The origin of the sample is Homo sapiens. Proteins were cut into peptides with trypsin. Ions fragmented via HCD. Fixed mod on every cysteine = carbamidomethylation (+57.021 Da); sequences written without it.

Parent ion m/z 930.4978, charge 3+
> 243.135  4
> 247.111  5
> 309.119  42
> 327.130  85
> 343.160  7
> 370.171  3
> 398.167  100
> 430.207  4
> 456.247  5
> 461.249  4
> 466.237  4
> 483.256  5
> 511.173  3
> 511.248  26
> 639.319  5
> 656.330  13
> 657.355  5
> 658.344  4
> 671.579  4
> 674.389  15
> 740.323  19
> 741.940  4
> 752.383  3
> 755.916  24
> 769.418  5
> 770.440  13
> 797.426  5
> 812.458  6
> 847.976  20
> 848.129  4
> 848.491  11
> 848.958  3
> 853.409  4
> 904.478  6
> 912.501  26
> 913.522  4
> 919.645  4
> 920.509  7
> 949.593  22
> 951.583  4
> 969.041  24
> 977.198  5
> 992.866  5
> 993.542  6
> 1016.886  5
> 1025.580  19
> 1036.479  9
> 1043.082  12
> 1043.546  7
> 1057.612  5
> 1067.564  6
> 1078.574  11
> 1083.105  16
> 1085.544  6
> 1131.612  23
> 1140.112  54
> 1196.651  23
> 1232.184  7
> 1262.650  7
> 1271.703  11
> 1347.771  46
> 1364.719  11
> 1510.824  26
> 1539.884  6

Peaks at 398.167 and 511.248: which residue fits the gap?
Gap: 113.081 | Match: leucine or isoleucine (L/I) | Residue mass: 113.084

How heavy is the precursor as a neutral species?
With 1.00728 as the proton mass, (m/z − 1.00728) × 3 = 2788.472 Da.

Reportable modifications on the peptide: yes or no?
Yes, it bears cyclisation to pyroglutamate on the N-terminus.

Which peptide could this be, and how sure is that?
(pyro)-QSQAINDLLEAIYPSVDKREYIIK
Match probability: 0.99

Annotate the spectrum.
949.593 (y(7)) | 1347.771 (y(11)) | 674.389 (y(11)^2+) | 1510.824 (y(12)) | 755.916 (y(12)^2+) | 812.458 (y(13)^2+) | 847.976 (y(14)^2+) | 912.501 (y(15)^2+) | 969.041 (y(16)^2+) | 1025.580 (y(17)^2+) | 1083.105 (y(18)^2+) | 1140.112 (y(19)^2+) | 1196.651 (y(20)^2+) | 1232.184 (y(21)^2+) | 327.130 (b(3)) | 398.167 (b(4)) | 511.248 (b(5)) | 740.323 (b(7)) | 853.409 (b(8)) | 1131.612 (y(19)-NH3^2+) | 309.119 (b(3)-H2O) | 1262.650 (b(12)-NH3) | 370.171 (a(4)) | 483.256 (a(5)) | 243.135 (LE internal) | 343.160 (IND internal) | 456.247 (INDL internal)